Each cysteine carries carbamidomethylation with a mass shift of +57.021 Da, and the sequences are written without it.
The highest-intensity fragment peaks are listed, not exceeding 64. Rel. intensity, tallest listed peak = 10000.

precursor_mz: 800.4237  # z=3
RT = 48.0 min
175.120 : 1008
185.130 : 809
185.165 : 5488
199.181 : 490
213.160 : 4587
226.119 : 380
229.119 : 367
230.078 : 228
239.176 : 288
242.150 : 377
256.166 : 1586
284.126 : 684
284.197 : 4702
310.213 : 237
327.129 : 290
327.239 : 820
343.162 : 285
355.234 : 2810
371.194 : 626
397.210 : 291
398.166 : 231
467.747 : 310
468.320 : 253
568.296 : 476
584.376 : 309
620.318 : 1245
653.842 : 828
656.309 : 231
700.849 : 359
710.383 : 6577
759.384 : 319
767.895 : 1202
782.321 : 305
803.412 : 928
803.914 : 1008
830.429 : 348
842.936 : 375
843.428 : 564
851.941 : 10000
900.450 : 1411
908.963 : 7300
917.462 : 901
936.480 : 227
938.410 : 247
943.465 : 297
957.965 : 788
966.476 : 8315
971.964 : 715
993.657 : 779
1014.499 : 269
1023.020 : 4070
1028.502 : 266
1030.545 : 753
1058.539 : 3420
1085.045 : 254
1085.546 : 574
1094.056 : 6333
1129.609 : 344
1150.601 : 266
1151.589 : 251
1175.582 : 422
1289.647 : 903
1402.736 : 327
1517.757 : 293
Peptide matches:
* VIAAIDNPADICVISARPYGQR	confident, 99%
Modified residues: only the fixed ones; Elemental formula: C104H171N31O32S; Calculated monoisotopic mass: 2398.2427 Da; Error: +2.7 ppm; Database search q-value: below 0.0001; Neutral mass: 2398.249 Da
Labelled peaks:
y1	175.120
y5	620.318
y8++	467.747
y11++	653.842
y12++	710.383
y13++	767.895
y14++	803.412
y15++	851.941
y16++	908.963
y17++	966.476
y18++	1023.020
y19++	1058.539
y20++	1094.056
y21++	1150.601
b2	213.160
b3	284.197
b4	355.234
b5	468.320
y7-NH3	830.429
y8-NH3	917.462
y9-NH3	1030.545
y10-NH3	1129.609
y11-NH3	1289.647
y12-NH3	1402.736
y13-NH3	1517.757
y15-H2O++	842.936
y15-NH3++	843.428
y16-NH3++	900.450
y17-NH3++	957.965
y18-NH3++	1014.499
y20-H2O++	1085.045
y20-NH3++	1085.546
a2	185.165
a4	327.239
internal IA	185.130
internal ID	229.119
internal DN	230.078
internal IAA	256.166
internal PAD	284.126
internal DNP	327.129
internal IDN	343.162
internal AAID	371.194
internal PADI	397.210
internal DNPA	398.166
internal PADICV	656.309
y14++ isotope	803.914

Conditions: This sample is of Fusarium graminearum origin. Sample conditions: extract: stress granule-enriched fraction. Protein cleavage by trypsin. Mass spectrometer: Q Exactive.